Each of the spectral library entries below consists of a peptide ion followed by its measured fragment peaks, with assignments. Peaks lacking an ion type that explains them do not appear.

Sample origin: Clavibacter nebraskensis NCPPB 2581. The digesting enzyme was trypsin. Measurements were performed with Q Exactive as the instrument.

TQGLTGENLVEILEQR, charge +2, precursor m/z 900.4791
230.113 3 b2
287.135 3 b3
303.176 1 y2
545.303 3 y4
658.386 6 y5
787.427 16 y6
886.492 13 y7
999.577 11 y8
1113.628 33 y9
1299.673 70 y11
1400.727 100 y12
1570.844 53 y14
How sure: secure

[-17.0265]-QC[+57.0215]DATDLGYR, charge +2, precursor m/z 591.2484
88.040 1 imm D
136.075 1 imm Y
175.119 5 y1
244.075 7 a2
272.070 11 b2
387.097 51 b3
395.204 47 y3
458.134 8 b4
508.286 100 y4
623.312 74 y5
724.359 96 y6
795.392 18 y7
910.423 31 y8
How sure: secure